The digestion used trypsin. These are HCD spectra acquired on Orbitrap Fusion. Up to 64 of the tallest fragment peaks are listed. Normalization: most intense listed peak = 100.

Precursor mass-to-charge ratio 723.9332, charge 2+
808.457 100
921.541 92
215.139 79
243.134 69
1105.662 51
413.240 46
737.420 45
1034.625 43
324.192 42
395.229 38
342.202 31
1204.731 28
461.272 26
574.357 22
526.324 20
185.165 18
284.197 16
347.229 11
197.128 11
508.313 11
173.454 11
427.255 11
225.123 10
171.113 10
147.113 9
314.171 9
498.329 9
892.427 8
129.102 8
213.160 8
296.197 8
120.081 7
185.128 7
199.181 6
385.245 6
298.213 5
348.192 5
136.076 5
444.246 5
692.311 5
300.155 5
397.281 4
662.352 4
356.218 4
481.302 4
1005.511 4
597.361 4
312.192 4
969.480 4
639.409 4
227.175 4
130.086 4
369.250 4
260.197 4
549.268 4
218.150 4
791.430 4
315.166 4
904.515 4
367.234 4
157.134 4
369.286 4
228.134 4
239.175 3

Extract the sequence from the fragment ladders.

The precursor has m/z 723.9332 and charge 2+, which gives a neutral mass of 1445.852 Da.

Beginning at water plus a proton (19.018), read the y ions from the C-terminus:
y1 147.113: +128.095 = K
y2 260.197: +113.084 = L/I
y3 347.229: +87.032 = S
y4 461.272: +114.043 = N
y5 574.357: +113.085 = L/I
y6 737.420: +163.063 = Y
y7 808.457: +71.037 = A
y8 921.541: +113.084 = L/I
y9 1034.625: +113.084 = L/I
y10 1105.662: +71.037 = A
y11 1204.731: +99.069 = V
Difference between MH+ and the last y ion: 242.13 = a gap, perhaps E + L/I, or K + N

b series from the N-terminal end, starting value H+ (1.007):
b2 243.134: +242.127 = a gap, perhaps E + L/I, or K + N
b3 342.202: +99.068 = V
b4 413.240: +71.038 = A
b5 526.324: +113.084 = L/I
b6 639.409: +113.085 = L/I

Together the steps give [242.127 Da]VALLAYLNSLK, with each open stretch written as its mass. Any L could be I.

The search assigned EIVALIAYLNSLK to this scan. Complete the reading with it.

Gap 242.127 -> EI (242.127)
Calculated mass 1445.849 Da; observed 1445.852 Da.

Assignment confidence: 0.99
Marked peaks: y1 at 147.113; y2 at 260.197; y3 at 347.229; y4 at 461.272; y5 at 574.357; y6 at 737.420; y7 at 808.457; y8 at 921.541; y9 at 1034.625; y10 at 1105.662; y11 at 1204.731; b2 at 243.134; b3 at 342.202; b4 at 413.240; b5 at 526.324; b6 at 639.409; y1-H2O at 129.102; y1-NH3 at 130.086; y4-NH3 at 444.246; y7-NH3 at 791.430; y8-NH3 at 904.515; b2-H2O at 225.123; b3-H2O at 324.192; b4-H2O at 395.229; b5-H2O at 508.313; a2 at 215.139; a4 at 385.245; a5 at 498.329; AL-CO internal at 157.134; VA internal at 171.113; AL internal at 185.128; IV-CO internal at 185.165; LI-CO internal at 199.181; IV internal at 213.160; LI internal at 227.175; LN internal at 228.134; IVA internal at 284.197; ALI internal at 298.213; LNS internal at 315.166; IAY internal at 348.192; ALIA internal at 369.250; IVAL internal at 397.281; immonium Y at 136.076